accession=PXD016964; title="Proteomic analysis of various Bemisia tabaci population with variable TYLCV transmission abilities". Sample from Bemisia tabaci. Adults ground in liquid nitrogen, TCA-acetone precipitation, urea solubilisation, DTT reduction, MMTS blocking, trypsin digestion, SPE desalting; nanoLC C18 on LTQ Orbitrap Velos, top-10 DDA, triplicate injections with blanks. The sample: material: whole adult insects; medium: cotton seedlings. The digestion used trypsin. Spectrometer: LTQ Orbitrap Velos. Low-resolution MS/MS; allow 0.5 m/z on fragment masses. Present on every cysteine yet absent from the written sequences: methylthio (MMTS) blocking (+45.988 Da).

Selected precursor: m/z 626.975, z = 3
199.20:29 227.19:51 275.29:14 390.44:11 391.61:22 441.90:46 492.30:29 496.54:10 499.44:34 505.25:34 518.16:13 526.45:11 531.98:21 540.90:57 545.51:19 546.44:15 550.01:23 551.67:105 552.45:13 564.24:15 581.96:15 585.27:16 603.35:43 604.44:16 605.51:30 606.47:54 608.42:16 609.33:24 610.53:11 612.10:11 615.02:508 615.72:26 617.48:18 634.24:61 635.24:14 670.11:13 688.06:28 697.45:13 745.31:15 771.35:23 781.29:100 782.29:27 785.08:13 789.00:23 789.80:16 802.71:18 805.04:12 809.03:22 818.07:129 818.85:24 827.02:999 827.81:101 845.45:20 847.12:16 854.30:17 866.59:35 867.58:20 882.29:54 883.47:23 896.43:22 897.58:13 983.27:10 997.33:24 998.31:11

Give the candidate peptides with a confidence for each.
ILPKEEWTTFEDDQK
ID confidence: 99%

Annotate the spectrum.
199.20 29 a2
227.19 51 b2
275.29 14 unassigned
390.44 11 unassigned
391.61 22 unassigned
441.90 46 y7 2+
492.30 29 y8 2+
496.54 10 unassigned
499.44 34 b8 2+
505.25 34 y4
518.16 13 unassigned
526.45 11 unassigned
531.98 21 unassigned
540.90 57 unassigned
545.51 19 unassigned
546.44 15 unassigned
550.01 23 b9 2+
551.67 105 y13 3+
552.45 13 unassigned
564.24 15 unassigned
581.96 15 unassigned
585.27 16 unassigned
603.35 43 unassigned
604.44 16 unassigned
605.51 30 unassigned
606.47 54 unassigned
608.42 16 unassigned
609.33 24 unassigned
610.53 11 unassigned
612.10 11 unassigned
615.02 508 unassigned
615.72 26 unassigned
617.48 18 unassigned
634.24 61 y5
635.24 14 y5 isotope
670.11 13 unassigned
688.06 28 b11 2+
697.45 13 unassigned
745.31 15 unassigned
771.35 23 unassigned
781.29 100 y6
782.29 27 y6 isotope
785.08 13 unassigned
789.00 23 unassigned
789.80 16 unassigned
802.71 18 unassigned
805.04 12 unassigned
809.03 22 unassigned
818.07 129 y13-H2O 2+
818.85 24 unassigned
827.02 999 y13 2+
827.81 101 unassigned
845.45 20 unassigned
847.12 16 unassigned
854.30 17 unassigned
866.59 35 unassigned
867.58 20 unassigned
882.29 54 y7
883.47 23 unassigned
896.43 22 b7
897.58 13 b7 isotope
983.27 10 unassigned
997.33 24 b8
998.31 11 b8 isotope

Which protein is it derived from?
Cytochrome b-c1 complex subunit 7 (BEMITA_LOCUS4059, A0A9P0EYU3), residues 77 to 91.